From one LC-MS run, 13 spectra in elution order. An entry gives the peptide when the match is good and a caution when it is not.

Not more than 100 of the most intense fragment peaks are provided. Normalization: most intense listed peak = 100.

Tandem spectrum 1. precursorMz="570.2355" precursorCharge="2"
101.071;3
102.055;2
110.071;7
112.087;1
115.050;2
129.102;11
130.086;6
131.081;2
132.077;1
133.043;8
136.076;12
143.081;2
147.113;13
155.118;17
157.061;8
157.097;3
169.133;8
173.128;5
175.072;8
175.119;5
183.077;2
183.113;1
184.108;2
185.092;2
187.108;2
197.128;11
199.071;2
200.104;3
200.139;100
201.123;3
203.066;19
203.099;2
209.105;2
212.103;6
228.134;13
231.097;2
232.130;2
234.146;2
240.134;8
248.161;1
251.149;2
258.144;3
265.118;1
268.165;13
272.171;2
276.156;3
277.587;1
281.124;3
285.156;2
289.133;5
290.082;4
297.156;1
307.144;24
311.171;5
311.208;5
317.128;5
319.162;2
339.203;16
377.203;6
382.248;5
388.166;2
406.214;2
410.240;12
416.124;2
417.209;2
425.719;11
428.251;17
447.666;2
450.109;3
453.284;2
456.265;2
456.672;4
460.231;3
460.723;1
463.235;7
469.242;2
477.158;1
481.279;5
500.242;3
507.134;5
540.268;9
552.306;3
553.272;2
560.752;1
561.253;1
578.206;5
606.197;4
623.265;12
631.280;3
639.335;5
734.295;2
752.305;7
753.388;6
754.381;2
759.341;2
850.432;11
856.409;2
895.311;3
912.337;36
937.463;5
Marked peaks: y1 = 147.113, y2 = 307.144, y3 = 406.214, y4 = 463.235, y5 = 623.265, y6 = 752.305, y7 = 912.337, y7^2 = 456.672, b1 = 115.050, b2 = 228.134, b3 = 388.166, y1-H2O = 129.102, y1-NH3 = 130.086, y2-H2O = 289.133, y6-H2O = 734.295, y7-NH3 = 895.311, y7-H2O^2 = 447.666, a2 = 200.139, internal-C[+57.0215]GV = 317.128, internal-C[+57.0215]EC[+57.0215] = 450.109, internal-C[+57.0215]GVC[+57.0215] = 477.158, internal-C[+57.0215]EC[+57.0215]G = 507.134, imm(E) = 102.055, imm(C(cam)) = 133.043
First choice: [+57.0215]-GIC[+57.0215]EC[+57.0215]GVC[+57.0215]K
Assignment confidence: 0.80
Also possible: -

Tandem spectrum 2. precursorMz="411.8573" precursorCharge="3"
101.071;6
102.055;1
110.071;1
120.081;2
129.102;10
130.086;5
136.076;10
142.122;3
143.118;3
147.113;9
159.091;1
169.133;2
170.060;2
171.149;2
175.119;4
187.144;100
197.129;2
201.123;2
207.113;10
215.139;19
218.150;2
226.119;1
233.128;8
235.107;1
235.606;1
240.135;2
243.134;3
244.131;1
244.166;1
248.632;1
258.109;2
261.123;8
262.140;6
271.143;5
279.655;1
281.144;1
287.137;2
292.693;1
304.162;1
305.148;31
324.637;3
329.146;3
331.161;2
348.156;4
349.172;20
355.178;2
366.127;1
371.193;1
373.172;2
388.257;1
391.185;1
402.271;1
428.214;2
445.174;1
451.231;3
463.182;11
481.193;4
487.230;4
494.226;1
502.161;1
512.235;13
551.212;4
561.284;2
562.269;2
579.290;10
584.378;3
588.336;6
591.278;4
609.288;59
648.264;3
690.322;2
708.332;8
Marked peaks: y1 = 147.113, y2 = 262.140, y3 = 391.185, y4 = 551.212, y5 = 648.264, y5^2 = 324.637, b3 = 487.230, y1-H2O = 129.102, y1-NH3 = 130.086, y2-H2O = 244.131, y3-H2O = 373.172, b2-NH3 = 355.178, b3-NH3^2 = 235.606, imm(E) = 102.055, imm(W) = 159.091
First choice: [+57.0215]-WKDVPC[+57.0215]EDK
Assignment confidence: 0.40
Also possible: -

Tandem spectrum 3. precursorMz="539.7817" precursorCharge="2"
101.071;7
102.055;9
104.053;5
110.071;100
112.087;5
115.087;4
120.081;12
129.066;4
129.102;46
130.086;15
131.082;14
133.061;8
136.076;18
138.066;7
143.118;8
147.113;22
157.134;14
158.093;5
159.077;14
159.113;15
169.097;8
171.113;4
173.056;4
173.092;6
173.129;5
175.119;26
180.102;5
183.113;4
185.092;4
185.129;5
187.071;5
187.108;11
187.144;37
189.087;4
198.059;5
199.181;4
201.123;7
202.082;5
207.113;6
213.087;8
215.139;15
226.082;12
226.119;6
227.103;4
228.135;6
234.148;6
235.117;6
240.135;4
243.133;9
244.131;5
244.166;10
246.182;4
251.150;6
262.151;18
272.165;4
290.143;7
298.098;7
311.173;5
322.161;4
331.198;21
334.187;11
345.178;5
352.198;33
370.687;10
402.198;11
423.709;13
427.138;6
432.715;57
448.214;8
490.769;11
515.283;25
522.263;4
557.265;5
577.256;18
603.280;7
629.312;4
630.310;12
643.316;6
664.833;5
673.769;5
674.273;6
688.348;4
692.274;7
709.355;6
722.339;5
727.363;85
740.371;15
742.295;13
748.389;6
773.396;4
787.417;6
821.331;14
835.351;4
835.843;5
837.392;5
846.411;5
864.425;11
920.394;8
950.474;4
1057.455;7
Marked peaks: y1 = 147.113, y2 = 244.131, y3 = 345.178, y4 = 402.198, y5 = 515.283, y6 = 630.310, y7 = 727.363, y8 = 864.425, y8^2 = 432.715, b2 = 215.139, b3 = 352.198, y1-H2O = 129.102, y1-NH3 = 130.086, y2-H2O = 226.119, y2-NH3 = 227.103, y7-H2O = 709.355, y8-H2O = 846.411, y8-H2O^2 = 423.709, b3-H2O = 334.187, a2 = 187.144, internal-GT-CO = 131.082, internal-LG-CO = 143.118, internal-GT = 159.077, internal-LG = 171.113, internal-PD-CO = 185.092, internal-PD = 213.087, internal-HP = 235.117, internal-LH = 251.150, imm(H) = 110.071
First choice: TLHPDLGTD[-18.0106]K
Assignment confidence: 0.90
Also possible: -

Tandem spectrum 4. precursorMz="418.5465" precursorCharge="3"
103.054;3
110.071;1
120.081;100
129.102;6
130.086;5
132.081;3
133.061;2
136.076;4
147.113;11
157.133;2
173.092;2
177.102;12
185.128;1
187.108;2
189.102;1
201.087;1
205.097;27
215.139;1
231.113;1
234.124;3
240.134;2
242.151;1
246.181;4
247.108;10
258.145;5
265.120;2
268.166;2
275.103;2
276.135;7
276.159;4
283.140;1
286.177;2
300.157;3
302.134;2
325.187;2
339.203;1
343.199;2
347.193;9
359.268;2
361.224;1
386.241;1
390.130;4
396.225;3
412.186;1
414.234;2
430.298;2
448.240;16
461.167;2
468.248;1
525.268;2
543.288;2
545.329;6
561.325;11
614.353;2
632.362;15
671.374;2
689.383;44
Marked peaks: y1 = 147.113, y2 = 276.159, y3^2 = 187.108, y8^2 = 468.248, y10^2 = 525.268, b2 = 205.097, y1-H2O = 129.102, y1-NH3 = 130.086, y2-H2O = 258.145, a2 = 177.102, a3 = 234.124, internal-IT = 215.139, imm(H) = 110.071, imm(F) = 120.081
First choice: GFGGITH[+57.0215]GPPEK
Assignment confidence: 0.35
Also possible: -

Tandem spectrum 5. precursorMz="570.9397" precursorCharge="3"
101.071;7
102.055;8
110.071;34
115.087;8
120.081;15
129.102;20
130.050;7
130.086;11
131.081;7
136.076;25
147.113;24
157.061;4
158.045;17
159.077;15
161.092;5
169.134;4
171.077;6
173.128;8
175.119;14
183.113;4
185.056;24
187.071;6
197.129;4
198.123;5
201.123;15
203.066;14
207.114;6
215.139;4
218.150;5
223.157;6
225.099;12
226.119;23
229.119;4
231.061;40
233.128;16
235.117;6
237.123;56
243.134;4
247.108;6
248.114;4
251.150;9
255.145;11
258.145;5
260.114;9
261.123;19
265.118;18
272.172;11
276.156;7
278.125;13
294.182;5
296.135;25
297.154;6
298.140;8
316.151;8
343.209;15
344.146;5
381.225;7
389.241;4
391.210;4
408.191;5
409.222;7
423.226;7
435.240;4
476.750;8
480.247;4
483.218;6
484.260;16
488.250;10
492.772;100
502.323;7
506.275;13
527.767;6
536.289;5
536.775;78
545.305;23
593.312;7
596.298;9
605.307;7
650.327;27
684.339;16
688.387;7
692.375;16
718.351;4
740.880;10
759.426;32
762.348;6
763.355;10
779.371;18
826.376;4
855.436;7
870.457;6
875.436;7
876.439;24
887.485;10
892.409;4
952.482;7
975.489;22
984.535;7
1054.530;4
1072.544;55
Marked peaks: y1 = 175.119, y2 = 272.172, y3 = 343.209, y4 = 506.275, y5^2 = 297.154, y6 = 650.327, y7 = 779.371, y9 = 975.489, y9^2 = 488.250, y10 = 1072.544, y10^2 = 536.775, y11^2 = 605.307, y13^2 = 684.339, y14^2 = 740.880, b2 = 231.061, b3 = 344.146, y2-NH3 = 255.145, y7-NH3 = 762.348, y10-H2O = 1054.530, y10-H2O^2 = 527.767, y11-H2O^2 = 596.298, b8-H2O^2 = 408.191, a2 = 203.066, a3 = 316.151, internal-ASH-H2O = 278.125, internal-PPV = 294.182, internal-ASH = 296.135, internal-IASH = 409.222, internal-PPVE = 423.226, internal-PPVEG = 480.247, imm(E) = 102.055, imm(H) = 110.071, imm(Y) = 136.076
First choice: N[+0.9840]DIASHPPVEGSYAPR
Assignment confidence: 0.95
Also possible: -

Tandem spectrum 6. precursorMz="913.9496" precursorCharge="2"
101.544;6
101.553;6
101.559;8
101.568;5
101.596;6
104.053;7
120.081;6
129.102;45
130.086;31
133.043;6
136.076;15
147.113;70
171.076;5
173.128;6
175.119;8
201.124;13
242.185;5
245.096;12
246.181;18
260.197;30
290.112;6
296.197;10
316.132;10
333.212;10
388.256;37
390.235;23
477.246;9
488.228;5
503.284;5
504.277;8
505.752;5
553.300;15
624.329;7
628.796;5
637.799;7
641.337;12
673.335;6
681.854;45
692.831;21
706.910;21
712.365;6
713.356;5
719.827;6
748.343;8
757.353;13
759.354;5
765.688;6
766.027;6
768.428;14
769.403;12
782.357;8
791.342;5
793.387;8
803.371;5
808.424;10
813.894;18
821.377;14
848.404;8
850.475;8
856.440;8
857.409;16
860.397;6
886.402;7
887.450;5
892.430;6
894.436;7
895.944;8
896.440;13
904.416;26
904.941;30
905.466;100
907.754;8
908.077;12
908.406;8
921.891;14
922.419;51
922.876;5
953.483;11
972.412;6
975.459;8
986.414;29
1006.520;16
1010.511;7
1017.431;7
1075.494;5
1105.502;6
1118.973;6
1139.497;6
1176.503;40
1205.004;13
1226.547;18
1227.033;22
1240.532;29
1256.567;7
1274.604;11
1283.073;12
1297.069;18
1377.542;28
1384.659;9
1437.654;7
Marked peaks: y1 = 147.113, y2 = 246.181, y3 = 333.212, y4 = 390.235, y5 = 553.300, y6 = 624.329, y8 = 808.424, y9 = 905.466, y10 = 1006.520, y14 = 1384.659, y14^2 = 692.831, y15^2 = 757.353, y16^2 = 813.894, y17^2 = 857.409, b2 = 201.124, b8 = 821.377, b9 = 922.419, b13 = 1274.604, b13^2 = 637.799, b14 = 1437.654, y1-H2O = 129.102, y1-NH3 = 130.086, y9-H2O = 887.450, y15-H2O^2 = 748.343, y17-H2O^2 = 848.404, b3-H2O = 296.197, b8-H2O = 803.371, b9-H2O = 904.416, b13-H2O = 1256.567, b13-H2O^2 = 628.796, b16-H2O^2 = 782.357, a2 = 173.128, a8 = 793.387, a9 = 894.436, prec-H2O^2 = 904.941, imm(Y) = 136.076
First choice: LSLEGD[-18.0106]HSTPPSAYGSVK
Assignment confidence: 0.70
Also possible: LSLEGDHS[-18.0106]TPPSAYGSVK (prob. 0.15)

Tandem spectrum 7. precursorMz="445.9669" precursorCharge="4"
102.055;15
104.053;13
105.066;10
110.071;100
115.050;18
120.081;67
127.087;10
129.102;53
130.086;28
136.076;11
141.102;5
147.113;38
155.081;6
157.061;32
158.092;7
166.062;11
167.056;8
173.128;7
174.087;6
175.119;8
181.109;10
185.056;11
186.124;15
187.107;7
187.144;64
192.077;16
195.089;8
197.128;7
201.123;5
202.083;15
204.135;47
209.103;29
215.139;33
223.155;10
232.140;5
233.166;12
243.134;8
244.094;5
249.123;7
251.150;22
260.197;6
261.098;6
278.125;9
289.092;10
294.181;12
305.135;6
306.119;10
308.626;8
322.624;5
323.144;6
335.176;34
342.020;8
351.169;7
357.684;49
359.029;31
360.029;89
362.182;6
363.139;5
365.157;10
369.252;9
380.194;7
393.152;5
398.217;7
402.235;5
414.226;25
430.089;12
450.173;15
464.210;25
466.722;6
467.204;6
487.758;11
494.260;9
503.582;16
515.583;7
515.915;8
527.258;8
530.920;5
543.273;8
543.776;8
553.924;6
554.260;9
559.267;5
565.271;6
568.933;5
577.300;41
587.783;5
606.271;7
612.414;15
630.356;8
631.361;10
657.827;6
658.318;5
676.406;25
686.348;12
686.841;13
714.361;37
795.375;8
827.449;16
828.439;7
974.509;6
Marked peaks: no assignments
First choice: no peptide assigned

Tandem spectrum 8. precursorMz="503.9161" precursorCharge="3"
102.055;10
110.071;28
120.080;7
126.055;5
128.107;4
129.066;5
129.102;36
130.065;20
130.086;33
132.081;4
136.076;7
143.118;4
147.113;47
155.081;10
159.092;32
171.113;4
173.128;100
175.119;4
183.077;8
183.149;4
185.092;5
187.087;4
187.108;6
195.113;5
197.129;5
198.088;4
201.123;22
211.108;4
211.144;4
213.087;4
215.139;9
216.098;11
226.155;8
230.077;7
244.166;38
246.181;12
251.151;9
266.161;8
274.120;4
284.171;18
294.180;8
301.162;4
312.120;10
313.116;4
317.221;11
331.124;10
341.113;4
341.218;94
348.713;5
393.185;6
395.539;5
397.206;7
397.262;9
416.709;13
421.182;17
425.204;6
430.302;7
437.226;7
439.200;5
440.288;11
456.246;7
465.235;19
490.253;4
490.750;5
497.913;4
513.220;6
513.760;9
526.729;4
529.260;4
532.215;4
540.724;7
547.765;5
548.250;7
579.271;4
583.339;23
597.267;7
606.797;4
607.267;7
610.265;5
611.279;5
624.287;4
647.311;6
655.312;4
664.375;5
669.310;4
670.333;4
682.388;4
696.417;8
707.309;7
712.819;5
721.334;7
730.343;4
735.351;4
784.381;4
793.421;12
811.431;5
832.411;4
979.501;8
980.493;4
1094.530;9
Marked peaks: no assignments
First choice: no peptide assigned

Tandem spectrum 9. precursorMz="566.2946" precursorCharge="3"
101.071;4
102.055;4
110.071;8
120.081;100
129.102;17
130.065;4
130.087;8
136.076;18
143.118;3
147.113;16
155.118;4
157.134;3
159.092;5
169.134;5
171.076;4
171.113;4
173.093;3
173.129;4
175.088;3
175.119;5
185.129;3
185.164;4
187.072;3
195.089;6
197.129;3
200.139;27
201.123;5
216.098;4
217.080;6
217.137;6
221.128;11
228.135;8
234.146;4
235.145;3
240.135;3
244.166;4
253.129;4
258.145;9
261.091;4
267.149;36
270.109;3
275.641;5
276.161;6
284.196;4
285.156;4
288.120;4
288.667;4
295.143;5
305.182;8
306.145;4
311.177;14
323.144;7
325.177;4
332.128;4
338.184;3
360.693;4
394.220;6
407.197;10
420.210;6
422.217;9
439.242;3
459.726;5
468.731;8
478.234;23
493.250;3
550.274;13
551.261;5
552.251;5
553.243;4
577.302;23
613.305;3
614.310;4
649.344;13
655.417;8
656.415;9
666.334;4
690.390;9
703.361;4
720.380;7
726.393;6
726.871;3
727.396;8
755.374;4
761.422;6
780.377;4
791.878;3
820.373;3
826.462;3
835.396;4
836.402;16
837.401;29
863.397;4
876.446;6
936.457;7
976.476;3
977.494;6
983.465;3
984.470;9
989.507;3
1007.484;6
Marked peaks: y1 = 147.113, y3 = 407.197, y4 = 478.234, y5 = 577.302, y6 = 690.390, y7 = 761.422, y8 = 876.446, y9 = 977.494, b2 = 228.135, b3 = 285.156, b4 = 422.217, b5 = 550.274, b5^2 = 275.641, b6 = 649.344, b6^2 = 325.177, b7 = 720.380, b7^2 = 360.693, b9 = 936.457, b9^2 = 468.731, b10 = 1007.484, y1-H2O = 129.102, y1-NH3 = 130.087, y2-H2O = 258.145, b3-H2O = 267.149, b9-H2O^2 = 459.726, a2 = 200.139, a4 = 394.220, internal-ATD-H2O = 270.109, internal-ALV = 284.196, internal-ATD = 288.120, internal-GHQ = 323.144, internal-AME = 332.128, imm(Q) = 101.071, imm(E) = 102.055, imm(H) = 110.071
First choice: [+57.0215]-GLGHQVATDALVAMEK
Assignment confidence: 0.60
Also possible: GLGH[+57.0215]QVATDALVAMEK (prob. 0.10)

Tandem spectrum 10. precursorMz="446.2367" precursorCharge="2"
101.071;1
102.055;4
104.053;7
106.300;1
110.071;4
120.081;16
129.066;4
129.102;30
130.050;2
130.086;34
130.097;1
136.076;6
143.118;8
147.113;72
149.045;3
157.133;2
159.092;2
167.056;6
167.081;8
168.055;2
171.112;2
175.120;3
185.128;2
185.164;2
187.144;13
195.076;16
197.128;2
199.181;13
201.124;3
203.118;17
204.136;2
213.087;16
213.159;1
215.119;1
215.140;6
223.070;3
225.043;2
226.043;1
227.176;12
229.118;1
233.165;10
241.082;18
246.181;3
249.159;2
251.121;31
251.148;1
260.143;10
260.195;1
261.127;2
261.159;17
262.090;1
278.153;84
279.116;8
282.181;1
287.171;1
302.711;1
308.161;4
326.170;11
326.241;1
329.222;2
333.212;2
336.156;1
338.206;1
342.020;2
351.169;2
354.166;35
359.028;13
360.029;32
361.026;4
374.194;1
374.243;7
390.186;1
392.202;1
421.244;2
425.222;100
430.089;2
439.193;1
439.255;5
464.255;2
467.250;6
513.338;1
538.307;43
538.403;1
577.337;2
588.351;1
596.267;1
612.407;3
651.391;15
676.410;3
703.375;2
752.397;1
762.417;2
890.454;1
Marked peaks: y1 = 147.113, y2 = 278.153, y3 = 425.222, y4 = 538.307, y5 = 651.391, y6 = 762.417, b2 = 241.082, b3 = 354.166, b4 = 467.250, y1-H2O = 129.102, y1-NH3 = 130.086, y2-H2O = 260.143, y2-NH3 = 261.127, b2-H2O = 223.070, b3-H2O = 336.156, a1 = 102.055, a2 = 213.087, a3 = 326.170, a4 = 439.255, internal-LL-CO = 199.181, internal-LL = 227.176, internal-LF-CO = 233.165, internal-FM-CO = 251.121, internal-LF = 261.159, internal-FM = 279.116, internal-E[-18.0106]LL = 338.206, internal-LLF = 374.243, internal-LFM = 392.202, imm(M) = 104.053, imm(F) = 120.081
First choice: EE[-18.0106]LLFMK
Assignment confidence: 0.55
Also possible: E[-18.0106]ELLFMK (prob. 0.35)

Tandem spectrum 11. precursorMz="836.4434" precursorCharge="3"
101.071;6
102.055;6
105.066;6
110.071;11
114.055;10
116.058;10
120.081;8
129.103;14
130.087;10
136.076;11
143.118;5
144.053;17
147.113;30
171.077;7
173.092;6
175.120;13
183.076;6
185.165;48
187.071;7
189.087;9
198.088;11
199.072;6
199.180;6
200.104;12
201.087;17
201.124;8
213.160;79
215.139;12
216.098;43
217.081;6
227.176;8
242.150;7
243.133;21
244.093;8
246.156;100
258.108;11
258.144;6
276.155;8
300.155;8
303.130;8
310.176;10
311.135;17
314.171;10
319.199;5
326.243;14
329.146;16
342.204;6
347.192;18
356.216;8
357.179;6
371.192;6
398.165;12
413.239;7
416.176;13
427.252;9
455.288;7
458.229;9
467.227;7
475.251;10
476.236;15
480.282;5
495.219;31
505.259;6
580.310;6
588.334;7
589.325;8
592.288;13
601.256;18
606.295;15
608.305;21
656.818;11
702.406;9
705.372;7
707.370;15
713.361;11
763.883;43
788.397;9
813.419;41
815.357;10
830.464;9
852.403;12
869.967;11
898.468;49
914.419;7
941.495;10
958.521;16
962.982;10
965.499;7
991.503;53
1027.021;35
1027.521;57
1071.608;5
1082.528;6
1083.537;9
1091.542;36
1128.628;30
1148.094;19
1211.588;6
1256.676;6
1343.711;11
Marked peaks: y1 = 175.120, y2 = 246.156, y4 = 458.229, y12 = 1211.588, y12^2 = 606.295, y13^2 = 656.818, y14^2 = 713.361, y15^2 = 763.883, y16^2 = 813.419, y17^2 = 869.967, y18^2 = 898.468, y19^2 = 962.982, y20^2 = 991.503, y21^2 = 1027.021, y22^2 = 1091.542, y23^2 = 1148.094, b2 = 213.160, b3 = 326.243, b4 = 455.288, y22-H2O^2 = 1082.528, a2 = 185.165, internal-EA-CO = 173.092, internal-EA-H2O = 183.076, internal-GE = 187.071, internal-LL-CO = 199.180, internal-EA = 201.087, internal-VT = 201.124, internal-TI = 215.139, internal-LL = 227.176, internal-LE = 243.133, internal-GEG = 244.093, internal-EAG = 258.108, internal-EGL = 300.155, internal-LEA = 314.171, internal-GEGL = 357.179, internal-LEAG = 371.192, internal-TITP = 413.239, imm(E) = 102.055, y21^2 13C = 1027.521
First choice: VLLEAGEGLVTITPTTGSD[-18.0106]GRPDAR
Assignment confidence: 0.40
Also possible: VLLEAGEGLVTITPT[-18.0106]TGSDGRPDAR (prob. 0.10); VLLEAGEGLVTITPTT[-18.0106]GSDGRPDAR (prob. 0.10); VLLEAGEGLVTITPTTGS[-18.0106]DGRPDAR (prob. 0.10)

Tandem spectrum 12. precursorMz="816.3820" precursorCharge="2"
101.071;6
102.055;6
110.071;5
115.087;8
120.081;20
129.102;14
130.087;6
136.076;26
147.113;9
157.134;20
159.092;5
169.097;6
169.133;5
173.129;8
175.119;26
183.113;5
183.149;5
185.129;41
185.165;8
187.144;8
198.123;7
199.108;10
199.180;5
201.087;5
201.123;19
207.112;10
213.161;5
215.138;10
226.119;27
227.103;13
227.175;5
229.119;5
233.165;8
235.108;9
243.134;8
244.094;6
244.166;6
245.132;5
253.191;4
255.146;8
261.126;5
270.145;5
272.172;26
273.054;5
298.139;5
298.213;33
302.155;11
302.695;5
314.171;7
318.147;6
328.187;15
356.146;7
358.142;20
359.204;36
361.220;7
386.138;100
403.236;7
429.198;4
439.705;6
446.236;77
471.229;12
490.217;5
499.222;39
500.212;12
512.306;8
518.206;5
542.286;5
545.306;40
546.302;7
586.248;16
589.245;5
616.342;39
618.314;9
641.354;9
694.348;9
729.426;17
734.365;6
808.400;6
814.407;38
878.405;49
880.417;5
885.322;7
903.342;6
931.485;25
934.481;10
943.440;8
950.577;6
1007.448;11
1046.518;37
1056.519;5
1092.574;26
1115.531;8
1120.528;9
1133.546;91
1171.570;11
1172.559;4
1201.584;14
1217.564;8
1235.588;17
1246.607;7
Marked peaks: y1 = 175.119, y2 = 272.172, y3 = 359.204, y4 = 446.236, y5 = 545.306, y6 = 616.342, y7 = 729.426, y9 = 931.485, y10 = 1046.518, y11 = 1133.546, b2 = 273.054, b3 = 386.138, b4 = 499.222, b8 = 903.342, y2-NH3 = 255.146, y11-H2O = 1115.531, b8-H2O = 885.322, a3 = 358.142, a4 = 471.229, internal-LA-CO = 157.134, internal-LS-CO = 173.129, internal-LS-H2O = 183.113, internal-LA = 185.129, internal-LL-CO = 199.180, internal-LS = 201.123, internal-EL-CO = 215.138, internal-LL = 227.175, internal-EL = 243.134, imm(E) = 102.055
First choice: C[+39.9949]ELLSDDSLAVSSPR
Assignment confidence: 0.75
Also possible: -

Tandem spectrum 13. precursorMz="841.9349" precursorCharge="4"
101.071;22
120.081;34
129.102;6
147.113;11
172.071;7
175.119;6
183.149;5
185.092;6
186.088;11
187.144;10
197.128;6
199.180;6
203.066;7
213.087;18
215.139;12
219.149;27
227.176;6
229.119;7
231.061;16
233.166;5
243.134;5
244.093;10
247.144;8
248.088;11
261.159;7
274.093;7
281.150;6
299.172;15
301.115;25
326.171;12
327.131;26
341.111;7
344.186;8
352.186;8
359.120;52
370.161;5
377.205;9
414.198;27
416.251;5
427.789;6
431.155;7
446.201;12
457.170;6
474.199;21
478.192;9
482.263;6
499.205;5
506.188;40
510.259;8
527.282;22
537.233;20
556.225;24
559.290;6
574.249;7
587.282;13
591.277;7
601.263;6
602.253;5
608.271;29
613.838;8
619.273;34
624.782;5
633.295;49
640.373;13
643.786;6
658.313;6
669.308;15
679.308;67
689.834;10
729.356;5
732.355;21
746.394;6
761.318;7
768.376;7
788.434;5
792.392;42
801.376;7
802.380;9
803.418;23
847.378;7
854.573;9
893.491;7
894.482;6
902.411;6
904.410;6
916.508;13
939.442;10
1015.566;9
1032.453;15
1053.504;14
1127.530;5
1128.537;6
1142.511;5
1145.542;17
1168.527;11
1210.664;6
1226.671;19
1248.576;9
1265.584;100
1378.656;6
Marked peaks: y1 = 175.119, b2 = 231.061, b3 = 359.120, b4 = 506.188, b5 = 619.273, b6 = 732.355, b7 = 847.378, b8 = 904.410, b9 = 1032.453, b10 = 1145.542, b3-H2O = 341.111, b5-H2O = 601.263, b5-NH3 = 602.253, b10-H2O = 1127.530, a2 = 203.066, a4 = 478.192, a5 = 591.277, internal-GQL = 299.172, internal-DGQ = 301.115, internal-LPD = 326.171, internal-LDGQ = 414.198, imm(Q) = 101.071, imm(F) = 120.081, b10-H2O 13C = 1128.537
First choice: DDQFLLDGQLLPDN[+0.9840]FIAAC[+57.0215]TEKKIPVVFR isolated at M+1
Assignment confidence: 0.75
Also possible: DDQFLLDGQLLPDNFIAAC[+57.0215]TEKKIPVVFR isolated at M+2 (prob. 0.15)

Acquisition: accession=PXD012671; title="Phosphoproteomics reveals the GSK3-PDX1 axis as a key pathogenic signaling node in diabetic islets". The study's record names Homo sapiens and Mus musculus. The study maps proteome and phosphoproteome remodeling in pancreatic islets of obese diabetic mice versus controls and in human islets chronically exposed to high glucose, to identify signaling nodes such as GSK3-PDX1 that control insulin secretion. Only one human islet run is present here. Recorded for this sample: material: pancreatic islets. The proteins underwent trypsin digestion. Instrument: Q Exactive (fragmentation by HCD).